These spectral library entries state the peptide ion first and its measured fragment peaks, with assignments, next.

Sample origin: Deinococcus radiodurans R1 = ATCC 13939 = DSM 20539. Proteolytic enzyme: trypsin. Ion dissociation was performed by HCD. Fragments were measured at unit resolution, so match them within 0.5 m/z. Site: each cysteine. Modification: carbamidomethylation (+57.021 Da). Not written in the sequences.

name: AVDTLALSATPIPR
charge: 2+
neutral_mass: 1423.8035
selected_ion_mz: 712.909
peak_mz: [136.1,141.2,143.1,157.3,171.2,175.1,185.1,187.2,199.1,200.1,213.1,215.2,221.2,242.3,244.3,247.3,251.2,262.3,272.2,286.0,299.3,315.3,341.3,347.4,358.5,369.2,370.2,371.1,383.2,384.3,387.3,398.5,401.2,424.4,438.5,440.2,442.2,445.2,450.4,454.3,455.2,460.3,472.4,477.2,482.4,483.3,489.4,500.5,514.4,536.6,539.2,553.4,565.3,571.4,583.5,592.7,601.4,613.4,614.5,617.5,618.5,622.3,654.4,655.6,672.8,676.6,684.4,692.5,694.5,695.5,697.4,723.4,730.5,731.4,741.6,742.4,763.6,784.6,785.6,800.6,822.4,854.7,855.7,856.5,881.8,900.7,901.7,925.8,926.8,943.7,947.8,948.8,985.7,1038.8,1045.7,1064.7,1110.8,1111.8,1139.8,1282.9]
h: [32,12,36,22,27,28,20,15,12,13,12,16,13,17,17,12,13,15,51,18,26,27,13,12,13,15,12,13,19,20,22,17,23,14,12,12,15,21,12,19,13,18,26,12,44,14,25,12,17,12,12,22,12,21,59,16,12,12,28,14,12,12,17,18,11,15,15,15,15,16,14,12,25,18,80,33,14,70,11,12,12,65,28,14,12,23,17,100,31,30,52,17,16,31,12,13,29,17,19,13]
assignment: [null,null,"a(2)","y(1)-H2O","b(2)","y(1)",null,null,null,null,null,null,null,null,null,null,null,null,"y(2)",null,null,null,null,null,null,"b(4)-H2O",null,null,null,null,"b(4)",null,null,null,null,null,null,null,null,null,null,null,"a(5)",null,"y(4)","y(4) iso1",null,"b(5)",null,null,null,"b(6)-H2O",null,"b(6)","y(5)",null,null,null,null,null,null,null,"y(6)",null,null,null,"b(7)",null,null,null,null,null,null,null,"y(7)","y(7) iso1",null,null,null,null,null,"y(8)","y(8) iso1",null,null,null,null,"y(9)","y(9) iso1","b(10)",null,null,null,"y(10)",null,null,null,null,"y(11)",null]
Confidence: 0.99

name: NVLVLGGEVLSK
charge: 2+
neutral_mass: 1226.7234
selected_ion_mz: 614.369
peak_mz: [120.2,125.1,129.2,136.1,147.2,169.2,173.2,185.1,186.2,187.1,199.2,213.2,214.2,217.1,219.1,223.2,227.3,229.1,244.2,249.3,277.3,281.2,284.2,287.5,294.2,299.2,303.1,309.2,315.2,323.2,324.2,325.3,327.3,333.0,339.1,340.2,341.5,347.3,358.3,366.2,367.1,373.3,374.2,398.4,400.2,404.2,413.2,426.4,428.2,456.6,457.3,459.2,479.5,488.4,492.7,497.0,503.5,505.2,515.2,518.2,525.2,527.3,532.5,537.4,538.5,540.4,541.5,543.4,556.4,557.4,561.4,569.3,571.4,578.5,579.4,581.9,596.3,618.5,655.1,689.5,690.8,697.4,698.4,743.1,762.8,782.5,783.5,802.6,805.3,819.7,859.7,885.5,901.7,963.6,971.7,977.7,978.6,980.7,998.8,1014.9]
h: [29,12,14,32,17,17,11,24,100,18,19,37,71,10,11,15,11,11,31,16,17,14,12,10,14,11,12,12,12,15,10,16,77,13,14,15,16,32,10,12,14,11,12,14,12,18,17,31,10,15,11,10,10,22,24,18,11,20,11,14,15,22,16,10,10,11,16,16,28,13,10,11,15,22,12,11,48,13,18,60,16,17,10,17,20,15,14,46,16,12,14,12,54,14,12,12,11,11,10,44]
assignment: [null,null,"y(1)-H2O",null,"y(1)",null,null,null,"a(2)",null,null,null,"b(2)",null,null,null,null,null,null,null,null,null,null,null,null,"a(3)",null,"b(3)-H2O",null,null,null,null,"b(3)",null,null,null,null,"y(3)",null,null,null,null,null,"a(4)",null,null,null,"b(4)",null,null,null,null,null,null,null,null,null,null,null,null,null,null,null,null,null,null,null,null,null,null,null,null,null,"b(6)-H2O",null,null,"b(6)",null,null,"y(7)",null,null,null,null,null,"b(8)",null,"y(8)",null,null,null,null,"y(9)",null,null,"b(10)-NH3",null,null,null,"y(10)"]
Confidence: 0.99

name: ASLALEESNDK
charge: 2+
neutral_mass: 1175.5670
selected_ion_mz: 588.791
peak_mz: [120.1,129.2,130.2,131.2,136.1,157.2,159.1,169.2,171.1,173.0,174.4,175.2,183.2,185.2,187.1,189.1,201.1,209.1,216.1,228.2,245.1,251.1,253.3,254.2,262.4,272.1,272.9,285.1,286.2,287.1,298.2,304.2,315.3,329.2,331.0,341.1,343.4,365.2,367.3,372.2,376.2,380.1,385.0,396.8,400.2,405.3,412.2,415.4,416.2,425.2,427.8,435.2,442.3,451.9,454.3,455.6,456.4,458.4,463.2,464.6,467.1,472.4,480.3,482.2,487.3,488.3,497.2,509.2,517.4,539.9,542.7,553.6,571.2,659.2,686.4,687.7,688.6,690.3,703.3,717.3,721.3,722.3,728.4,792.5,803.6,804.5,817.5,818.3,834.5,835.6,836.5,858.4,874.5,905.6,906.6,917.5,961.7,962.7,1018.6,1019.7]
h: [12,25,12,17,39,25,21,11,22,20,12,16,21,31,15,10,19,19,15,14,21,22,13,78,15,68,10,16,31,14,17,11,13,15,19,19,32,14,13,14,20,11,10,16,15,17,15,16,12,15,18,22,11,17,20,11,26,36,63,17,18,11,15,20,20,25,15,12,23,13,30,12,41,12,14,13,13,10,16,11,76,12,14,19,12,13,16,15,88,19,13,16,12,100,39,17,11,20,21,18]
assignment: [null,null,null,"a(2)",null,null,"b(2)",null,null,null,null,null,null,null,null,null,null,null,null,null,null,null,null,"b(3)-H2O","y(2)","b(3)",null,null,null,null,null,null,"a(4)",null,null,null,"b(4)",null,null,null,"y(3)",null,null,null,null,null,null,null,null,null,null,null,null,null,null,null,"b(5)",null,"y(4)",null,null,null,null,null,null,null,null,null,null,null,null,null,null,null,null,null,null,null,"y(6)-H2O",null,"y(6)","y(6) iso1",null,null,null,null,"y(7)-NH3",null,"y(7)","y(7) iso1",null,null,null,"y(8)","y(8) iso1",null,null,null,"y(9)",null]
Confidence: 0.99

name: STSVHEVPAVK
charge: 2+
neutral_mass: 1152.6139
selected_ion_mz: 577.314
peak_mz: [110.1,129.2,130.2,143.1,147.2,155.2,159.2,171.1,179.1,185.3,189.1,213.3,214.2,217.3,235.3,240.1,243.1,246.2,258.1,266.2,267.2,276.2,283.0,298.2,313.1,314.3,315.2,329.4,339.2,355.3,357.2,358.6,363.4,364.1,366.2,369.3,383.0,386.3,390.2,391.3,394.5,414.4,415.2,419.8,421.2,439.0,439.9,476.3,477.2,483.2,484.3,513.4,514.9,534.4,544.9,552.5,559.3,568.3,573.3,574.5,589.3,594.5,605.3,623.3,628.4,629.5,634.5,641.3,642.5,685.5,704.4,713.5,740.5,741.4,753.3,754.3,778.6,779.6,780.6,784.4,805.6,810.5,811.6,819.5,838.6,839.5,840.6,855.7,856.6,878.7,908.6,909.7,939.5,940.7,941.5,965.7,1007.7,1008.6,1015.5,1016.7]
h: [43,31,28,8,39,12,8,8,7,13,12,6,7,32,12,6,6,28,36,12,9,14,7,7,7,100,35,7,8,21,14,7,35,12,14,6,9,11,14,8,11,45,8,16,7,9,9,9,7,9,15,10,8,7,12,9,9,12,8,12,8,7,8,8,7,17,7,18,22,11,9,7,50,8,9,9,9,47,13,16,7,8,7,6,8,34,18,14,14,9,47,7,14,20,8,10,11,6,9,19]
assignment: ["imm(H)","y(1)-H2O",null,null,"y(1)",null,null,"b(2)-H2O",null,null,"b(2)",null,null,null,null,null,null,"y(2)",null,null,null,"b(3)",null,null,null,null,null,null,null,null,"b(4)-H2O",null,null,null,null,null,null,null,null,null,null,"y(4)",null,null,null,null,null,null,null,null,null,"y(5)",null,null,null,null,null,"precursor-H2O++",null,null,null,null,null,"b(6)-H2O",null,null,null,"b(6)","y(6)",null,null,null,"b(7)","b(7) iso1",null,null,null,"y(7)","y(7) iso1",null,null,null,null,"b(8)-H2O",null,null,null,null,null,"y(8)","b(9)","b(9) iso1",null,null,null,"y(9)","b(10)","b(10) iso1",null,null]
Confidence: 0.99